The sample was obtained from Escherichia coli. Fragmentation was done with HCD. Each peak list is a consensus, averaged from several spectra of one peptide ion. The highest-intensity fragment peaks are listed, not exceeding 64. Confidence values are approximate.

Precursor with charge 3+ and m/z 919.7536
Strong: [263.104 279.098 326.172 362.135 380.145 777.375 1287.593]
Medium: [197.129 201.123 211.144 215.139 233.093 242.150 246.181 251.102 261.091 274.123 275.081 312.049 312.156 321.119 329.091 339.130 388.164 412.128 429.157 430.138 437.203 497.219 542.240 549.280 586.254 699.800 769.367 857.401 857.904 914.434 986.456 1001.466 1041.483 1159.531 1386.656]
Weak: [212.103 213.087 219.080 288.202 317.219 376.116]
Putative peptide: Q[Gln->pyro-Glu]GC[Carbamidomethyl]TIVQPLDM[Oxidation]EVGAGTSHPMTC[Carbamidomethyl]LR - fairly high
Monoisotopic mass: 2756.2390 Da
Backbone bonds with an ion: 10 of 24
Protein match: Glycine--tRNA ligase alpha subunit (glyQ, P00960)
Protein's organism: Escherichia coli
Ion assignments: y(2) 288.20, y(4) 549.28, y(6) 777.38, y(7) 914.43, y(8) 1001.47, y(10) 1159.53, y(12) 1287.59, y(13) 1386.66, b(3) 329.09, b(4) 430.14, b(4)-H2O 412.13, internal PLD 326.17